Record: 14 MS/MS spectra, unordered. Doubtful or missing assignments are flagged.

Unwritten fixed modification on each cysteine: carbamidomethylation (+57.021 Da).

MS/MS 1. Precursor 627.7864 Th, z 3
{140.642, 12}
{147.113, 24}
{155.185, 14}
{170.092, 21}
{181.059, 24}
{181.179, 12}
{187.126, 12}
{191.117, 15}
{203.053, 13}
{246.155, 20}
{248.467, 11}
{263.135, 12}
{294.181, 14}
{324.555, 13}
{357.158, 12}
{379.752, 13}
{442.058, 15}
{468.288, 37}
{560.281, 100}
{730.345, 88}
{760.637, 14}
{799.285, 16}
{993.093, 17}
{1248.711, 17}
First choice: unknown

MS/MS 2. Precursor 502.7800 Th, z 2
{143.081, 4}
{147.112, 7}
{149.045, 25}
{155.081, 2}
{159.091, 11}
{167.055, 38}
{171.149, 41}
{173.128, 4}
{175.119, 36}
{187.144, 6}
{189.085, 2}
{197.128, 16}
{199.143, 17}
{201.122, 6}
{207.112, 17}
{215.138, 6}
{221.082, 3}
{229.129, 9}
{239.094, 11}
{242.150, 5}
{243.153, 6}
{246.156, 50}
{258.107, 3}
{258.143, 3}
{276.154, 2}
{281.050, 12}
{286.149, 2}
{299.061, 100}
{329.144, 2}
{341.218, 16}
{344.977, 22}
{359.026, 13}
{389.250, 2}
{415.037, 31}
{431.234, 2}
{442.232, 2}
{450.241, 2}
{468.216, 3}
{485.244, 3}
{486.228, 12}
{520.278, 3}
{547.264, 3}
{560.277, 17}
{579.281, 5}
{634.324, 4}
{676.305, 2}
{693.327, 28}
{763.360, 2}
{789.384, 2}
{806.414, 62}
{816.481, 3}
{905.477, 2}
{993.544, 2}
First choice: VVLNEFQR
Confidence in the match: 95%
Alternative assignments: none close
Annotated peaks: 171.149 a2 | 175.119 y1 | 199.143 b2 | 286.149 y2-NH3 | 450.241 y3 | 579.281 y4 | 676.305 y5-NH3 | 693.327 y5 | 789.384 y6-NH3 | 806.414 y6 | 905.477 y7

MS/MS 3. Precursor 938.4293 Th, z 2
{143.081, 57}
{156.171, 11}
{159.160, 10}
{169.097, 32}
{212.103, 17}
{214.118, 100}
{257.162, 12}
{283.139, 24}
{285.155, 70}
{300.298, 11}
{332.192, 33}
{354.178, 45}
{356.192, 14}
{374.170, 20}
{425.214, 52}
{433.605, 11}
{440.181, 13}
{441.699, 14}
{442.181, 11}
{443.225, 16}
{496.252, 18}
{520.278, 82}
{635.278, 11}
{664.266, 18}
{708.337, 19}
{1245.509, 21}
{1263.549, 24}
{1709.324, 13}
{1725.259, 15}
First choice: unassigned

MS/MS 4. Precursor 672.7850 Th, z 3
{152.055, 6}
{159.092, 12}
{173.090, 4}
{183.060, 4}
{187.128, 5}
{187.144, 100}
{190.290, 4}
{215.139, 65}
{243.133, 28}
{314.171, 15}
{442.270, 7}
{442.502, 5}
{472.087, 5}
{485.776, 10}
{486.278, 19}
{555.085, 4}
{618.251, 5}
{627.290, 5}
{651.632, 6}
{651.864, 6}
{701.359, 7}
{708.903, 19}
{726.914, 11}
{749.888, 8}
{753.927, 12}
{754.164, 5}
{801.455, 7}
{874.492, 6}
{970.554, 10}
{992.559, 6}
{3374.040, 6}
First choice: none found

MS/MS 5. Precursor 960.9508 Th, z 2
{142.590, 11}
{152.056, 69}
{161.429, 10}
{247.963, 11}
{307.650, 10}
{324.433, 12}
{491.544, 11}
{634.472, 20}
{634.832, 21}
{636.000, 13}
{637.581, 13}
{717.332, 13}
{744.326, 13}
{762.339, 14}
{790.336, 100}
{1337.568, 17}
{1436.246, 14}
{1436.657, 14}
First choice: WIGQVCLSALDDAMEGR
Confidence in the match: 60%
Alternative assignments: something else (confidence 40%)
Annotated peaks: 1337.568 y12 | 1436.657 y13

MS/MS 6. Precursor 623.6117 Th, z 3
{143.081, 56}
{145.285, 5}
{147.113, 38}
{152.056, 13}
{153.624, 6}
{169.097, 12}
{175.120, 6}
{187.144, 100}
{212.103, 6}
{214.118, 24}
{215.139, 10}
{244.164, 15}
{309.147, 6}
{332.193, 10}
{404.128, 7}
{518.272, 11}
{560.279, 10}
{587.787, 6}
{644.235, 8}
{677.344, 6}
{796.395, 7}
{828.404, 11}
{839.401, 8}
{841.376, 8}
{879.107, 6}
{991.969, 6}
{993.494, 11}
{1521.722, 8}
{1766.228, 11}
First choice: unassigned

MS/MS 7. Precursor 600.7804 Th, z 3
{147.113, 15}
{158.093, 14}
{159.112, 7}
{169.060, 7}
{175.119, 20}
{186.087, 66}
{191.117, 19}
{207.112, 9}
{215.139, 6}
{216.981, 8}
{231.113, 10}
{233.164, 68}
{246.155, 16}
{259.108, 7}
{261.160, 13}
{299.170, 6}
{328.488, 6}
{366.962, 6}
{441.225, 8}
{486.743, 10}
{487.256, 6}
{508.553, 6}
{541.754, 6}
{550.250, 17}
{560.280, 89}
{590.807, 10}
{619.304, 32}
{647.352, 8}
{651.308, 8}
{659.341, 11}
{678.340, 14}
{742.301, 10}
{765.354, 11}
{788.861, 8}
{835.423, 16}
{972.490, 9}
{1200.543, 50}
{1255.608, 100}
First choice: unknown

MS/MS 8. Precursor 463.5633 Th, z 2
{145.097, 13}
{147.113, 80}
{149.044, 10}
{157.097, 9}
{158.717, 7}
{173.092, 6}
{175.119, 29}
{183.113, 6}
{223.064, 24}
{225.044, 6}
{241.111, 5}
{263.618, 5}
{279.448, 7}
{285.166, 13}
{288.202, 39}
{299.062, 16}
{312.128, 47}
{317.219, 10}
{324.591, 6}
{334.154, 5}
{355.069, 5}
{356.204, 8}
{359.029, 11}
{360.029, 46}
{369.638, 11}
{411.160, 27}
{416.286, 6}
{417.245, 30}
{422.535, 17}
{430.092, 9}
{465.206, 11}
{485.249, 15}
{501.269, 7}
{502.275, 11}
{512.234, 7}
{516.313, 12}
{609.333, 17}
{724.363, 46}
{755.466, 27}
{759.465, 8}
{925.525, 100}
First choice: not identified

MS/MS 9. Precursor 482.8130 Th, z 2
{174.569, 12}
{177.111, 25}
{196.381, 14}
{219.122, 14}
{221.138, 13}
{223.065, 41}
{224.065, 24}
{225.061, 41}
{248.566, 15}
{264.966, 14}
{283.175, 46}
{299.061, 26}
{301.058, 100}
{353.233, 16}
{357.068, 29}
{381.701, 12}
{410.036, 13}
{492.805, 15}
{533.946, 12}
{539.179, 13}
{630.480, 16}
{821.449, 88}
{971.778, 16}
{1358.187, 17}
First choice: unidentified

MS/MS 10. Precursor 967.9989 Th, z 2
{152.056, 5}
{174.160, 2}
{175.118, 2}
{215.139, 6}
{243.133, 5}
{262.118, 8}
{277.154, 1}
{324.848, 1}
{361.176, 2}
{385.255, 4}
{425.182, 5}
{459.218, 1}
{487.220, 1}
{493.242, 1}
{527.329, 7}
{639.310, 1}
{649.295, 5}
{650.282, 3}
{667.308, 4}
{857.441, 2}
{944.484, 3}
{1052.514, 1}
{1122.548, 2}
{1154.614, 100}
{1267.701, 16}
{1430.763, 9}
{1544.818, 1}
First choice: ELFNYLPLSNTDAAPIR picked at isotope +1
Confidence in the match: 90%
Alternative assignments: none close
Annotated peaks: 175.118 y1 | 215.139 a2 | 243.133 b2 | 262.118 int FN | 277.154 int YL | 385.255 y3 | 425.182 int FNY | 487.220 b4-NH3 | 527.329 y5 | 639.310 a5 | 649.295 b5-H2O | 650.282 b5-NH3 | 667.308 b5 | 857.441 y8 | 944.484 y9 | 1154.614 y11 | 1267.701 y12 | 1430.763 y13 | 1544.818 y14

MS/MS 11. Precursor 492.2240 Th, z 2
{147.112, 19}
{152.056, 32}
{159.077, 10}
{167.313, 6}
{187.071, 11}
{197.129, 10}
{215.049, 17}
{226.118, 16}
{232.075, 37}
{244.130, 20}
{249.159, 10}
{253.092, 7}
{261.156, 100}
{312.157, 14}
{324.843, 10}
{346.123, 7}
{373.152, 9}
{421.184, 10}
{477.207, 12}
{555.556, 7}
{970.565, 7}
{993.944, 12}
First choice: no reliable match

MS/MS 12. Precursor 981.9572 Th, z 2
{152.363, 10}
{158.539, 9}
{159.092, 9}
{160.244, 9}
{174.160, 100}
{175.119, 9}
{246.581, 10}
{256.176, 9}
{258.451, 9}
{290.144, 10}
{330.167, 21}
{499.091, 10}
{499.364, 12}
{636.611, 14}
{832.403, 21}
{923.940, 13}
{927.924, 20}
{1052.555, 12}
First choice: TIDWSDDANLLVSGGEDR
Confidence in the match: 60%
Alternative assignments: something else (confidence 40%)
Annotated peaks: 159.092 imm W | 175.119 y1 | 290.144 y2 | 330.167 b3 | 832.403 y8

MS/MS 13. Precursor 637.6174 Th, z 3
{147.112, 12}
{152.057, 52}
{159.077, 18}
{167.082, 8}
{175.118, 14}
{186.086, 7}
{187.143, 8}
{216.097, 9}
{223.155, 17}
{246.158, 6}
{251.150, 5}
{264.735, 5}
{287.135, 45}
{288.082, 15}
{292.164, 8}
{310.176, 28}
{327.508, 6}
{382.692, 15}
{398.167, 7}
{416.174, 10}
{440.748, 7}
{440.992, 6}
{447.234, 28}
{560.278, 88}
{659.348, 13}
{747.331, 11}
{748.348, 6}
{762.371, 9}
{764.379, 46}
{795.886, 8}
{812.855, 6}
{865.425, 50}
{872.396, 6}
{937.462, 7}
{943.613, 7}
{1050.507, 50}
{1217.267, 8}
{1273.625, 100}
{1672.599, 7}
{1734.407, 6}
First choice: none found

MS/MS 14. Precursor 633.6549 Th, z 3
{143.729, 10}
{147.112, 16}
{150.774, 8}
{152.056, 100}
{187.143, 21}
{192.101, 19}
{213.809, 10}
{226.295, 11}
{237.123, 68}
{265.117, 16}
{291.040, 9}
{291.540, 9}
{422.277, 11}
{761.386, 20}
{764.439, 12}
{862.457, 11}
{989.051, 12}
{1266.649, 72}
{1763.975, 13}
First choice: YTIGSENEQIVNEFKK
Confidence in the match: 90%
Alternative assignments: none close
Annotated peaks: 147.112 y1 | 237.123 a2 | 265.117 b2 | 422.277 y3 | 761.386 y13²⁺ | 764.439 y6

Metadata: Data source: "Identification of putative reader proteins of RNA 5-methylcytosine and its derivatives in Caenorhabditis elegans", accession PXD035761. The specimen is from Caenorhabditis elegans. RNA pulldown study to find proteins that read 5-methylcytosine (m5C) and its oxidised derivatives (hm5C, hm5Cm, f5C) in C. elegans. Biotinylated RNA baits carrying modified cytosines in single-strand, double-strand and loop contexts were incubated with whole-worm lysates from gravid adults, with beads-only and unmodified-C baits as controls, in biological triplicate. Enzymatic digestion was performed using trypsin. Which instrument? Q Exactive. Peaks come from MaxQuant's processed lists, in which most multiply charged fragments are given as 1+.